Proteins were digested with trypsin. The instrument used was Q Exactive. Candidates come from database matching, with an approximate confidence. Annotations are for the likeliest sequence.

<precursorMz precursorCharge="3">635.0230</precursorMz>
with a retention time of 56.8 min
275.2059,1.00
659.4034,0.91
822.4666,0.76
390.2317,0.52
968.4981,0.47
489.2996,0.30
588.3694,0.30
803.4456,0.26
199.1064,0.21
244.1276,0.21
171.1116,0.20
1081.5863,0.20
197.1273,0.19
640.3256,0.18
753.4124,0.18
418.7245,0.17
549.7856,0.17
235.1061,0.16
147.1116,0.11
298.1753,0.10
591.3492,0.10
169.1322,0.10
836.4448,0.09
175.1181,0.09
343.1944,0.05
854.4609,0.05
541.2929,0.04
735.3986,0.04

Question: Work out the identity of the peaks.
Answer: 147.1116 y1, 275.2059 y2, 390.2317 y3, 489.2996 y4, 588.3694 y5, 659.4034 y6, 822.4666 y7, 803.4456 y15²⁺, 197.1273 b2, 298.1753 b3, 640.3256 b7, 753.4124 b8, 854.4609 b9, 968.4981 b10, 1081.5863 b11, 735.3986 b8-H2O, 836.4448 b9-H2O, 169.1322 a2, 171.1116 internal AV, 199.1064 internal PT, 235.1061 internal YA, 244.1276 internal DK, 343.1944 internal VDK

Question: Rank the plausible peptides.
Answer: {"VPTPTGSITNLYAVVDKK": 0.98}

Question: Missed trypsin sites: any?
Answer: Yes, 1; the enzyme did not cut after K17.

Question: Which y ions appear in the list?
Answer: y1, y2, y3, y4, y5, y6, y7 and y15.

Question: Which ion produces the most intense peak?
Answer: m/z 275.2059 is labelled y2, which refers to the last 2 residues (KK), charge 1+.

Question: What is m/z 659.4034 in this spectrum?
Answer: The m/z 659.4034 peak is y6, meaning the last 6 residues (AVVDKK), charge 1+.